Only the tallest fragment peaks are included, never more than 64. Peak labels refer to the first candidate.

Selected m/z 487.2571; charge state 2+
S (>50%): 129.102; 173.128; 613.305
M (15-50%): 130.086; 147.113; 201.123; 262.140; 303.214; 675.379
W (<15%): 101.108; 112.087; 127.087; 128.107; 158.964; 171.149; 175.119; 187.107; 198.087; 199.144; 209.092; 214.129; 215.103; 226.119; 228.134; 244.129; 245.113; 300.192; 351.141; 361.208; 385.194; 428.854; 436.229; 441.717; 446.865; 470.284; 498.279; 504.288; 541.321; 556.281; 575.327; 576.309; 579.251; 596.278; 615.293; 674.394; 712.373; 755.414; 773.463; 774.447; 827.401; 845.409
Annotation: 147.113 (y1), 262.140 (y2), 361.208 (y3), 214.129 (b1), 385.194 (b3), 498.279 (b4), 613.305 (b5), 712.373 (b6), 827.401 (b7), 129.102 (y1-H2O), 130.086 (y1-NH3), 244.129 (y2-H2O), 245.113 (y2-NH3), 596.278 (b5-NH3), 470.284 (a4), 187.107 (int DV-CO), 215.103 (int DV), 228.134 (int NL), 101.108 (imm(K)), 112.087 (imm(R-NH3))
Ranked matches:
1. (+57.02)-RGNLDVDK | moderate, 70%

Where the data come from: This one is from Rattus norvegicus. Experimental condition: method: nanoLC-MS/MS, data-dependent acquisition, label-free. Protein cleavage by trypsin.